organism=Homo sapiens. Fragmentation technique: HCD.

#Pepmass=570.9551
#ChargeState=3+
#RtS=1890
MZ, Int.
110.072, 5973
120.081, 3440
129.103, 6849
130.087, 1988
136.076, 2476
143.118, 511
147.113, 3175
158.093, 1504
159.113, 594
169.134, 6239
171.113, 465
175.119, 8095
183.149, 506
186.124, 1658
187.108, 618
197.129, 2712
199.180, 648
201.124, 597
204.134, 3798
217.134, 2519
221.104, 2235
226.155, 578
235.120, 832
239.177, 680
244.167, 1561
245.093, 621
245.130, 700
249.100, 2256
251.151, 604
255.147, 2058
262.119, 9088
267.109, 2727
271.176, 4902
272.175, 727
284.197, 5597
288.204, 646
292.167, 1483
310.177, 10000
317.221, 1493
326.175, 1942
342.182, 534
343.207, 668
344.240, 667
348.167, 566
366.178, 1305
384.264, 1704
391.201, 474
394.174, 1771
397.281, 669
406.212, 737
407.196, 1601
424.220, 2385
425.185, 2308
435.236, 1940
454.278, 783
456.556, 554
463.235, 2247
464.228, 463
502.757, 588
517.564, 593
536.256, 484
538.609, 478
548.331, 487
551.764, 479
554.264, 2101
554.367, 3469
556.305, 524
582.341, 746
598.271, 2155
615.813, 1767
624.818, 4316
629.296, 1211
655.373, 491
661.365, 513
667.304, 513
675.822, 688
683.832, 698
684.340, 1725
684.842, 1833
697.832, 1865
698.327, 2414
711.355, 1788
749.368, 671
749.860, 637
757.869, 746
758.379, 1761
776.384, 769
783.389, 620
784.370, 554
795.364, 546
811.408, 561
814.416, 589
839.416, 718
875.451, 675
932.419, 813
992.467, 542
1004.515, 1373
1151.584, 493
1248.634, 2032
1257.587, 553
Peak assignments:
110.072	immonium H
120.081	immonium F
129.103	y1-H2O
130.087	y1-NH3
147.113	y1
159.113	y3(2+)
169.134	a2
186.124	y2-H2O
187.108	y2-NH3
197.129	b2
204.134	y2
262.119	int(FGG)
317.221	y3
326.175	b3
348.167	int(VEH-H2O)
366.178	int(VEH)
435.236	a4
454.278	y4
463.235	b4
502.757	y10(2+)
538.609	y15(3+)
582.341	y5
624.818	y12(2+)
629.296	b12(2+)
684.842	y13-NH3(2+)
697.832	b13(2+)
698.327	b13(2+) iso1
749.368	y14-NH3(2+)
757.869	y14(2+)
992.467	b10
1004.515	y10
1151.584	y11
1248.634	y12
1257.587	b12
Matches:
- PVEHPFGGGNHQHIGK (firm, 99%)
PTMs: none | Molecular formula: C76H111N25O21 | Intensity explained: 44% | Backbone bonds with an ion: 12 of 15 | Protein match: Large ribosomal subunit protein uL2 (RPL8, P62917) | Protein positions: 206-221 | Organism: Homo sapiens | Precursor neutral mass: 1709.843 Da